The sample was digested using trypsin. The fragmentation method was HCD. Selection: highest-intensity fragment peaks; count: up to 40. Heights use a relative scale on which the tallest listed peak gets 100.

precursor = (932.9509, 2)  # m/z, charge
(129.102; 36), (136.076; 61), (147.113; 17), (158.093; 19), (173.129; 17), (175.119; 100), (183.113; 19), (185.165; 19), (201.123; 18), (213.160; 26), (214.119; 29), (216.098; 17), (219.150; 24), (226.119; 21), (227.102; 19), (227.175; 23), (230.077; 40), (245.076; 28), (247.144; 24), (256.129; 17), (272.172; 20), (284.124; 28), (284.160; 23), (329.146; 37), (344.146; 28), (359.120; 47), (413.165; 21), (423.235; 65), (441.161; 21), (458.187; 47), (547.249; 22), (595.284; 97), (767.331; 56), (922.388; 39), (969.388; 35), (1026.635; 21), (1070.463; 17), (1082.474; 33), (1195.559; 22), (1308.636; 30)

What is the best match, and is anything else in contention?
1) VNDEVLLLSDGN[+0.9840]GDFTR [0.98]

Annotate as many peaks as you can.
* 158.093 = y1-NH3
* 173.129 = int. LS-CO
* 175.119 = y1
* 183.113 = int. LS-H2O
* 185.165 = int. VL-CO
* 201.123 = int. LS
* 213.160 = int. VL
* 214.119 = b2
* 227.175 = int. LL
* 230.077 = int. ND
* 245.076 = int. DE
* 329.146 = b3
* 344.146 = int. DEV
* 359.120 = int. NDE
* 423.235 = y3
* 441.161 = b4-NH3
* 458.187 = b4
* 595.284 = y5
* 767.331 = y7
* 969.388 = y9
* 1082.474 = y10
* 1195.559 = y11
* 1308.636 = y12

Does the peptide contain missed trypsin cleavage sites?
Zero.

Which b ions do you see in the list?
b2, b3 and b4.

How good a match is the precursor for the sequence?
Error in ppm: +1.2 (calculated m/z 932.9498).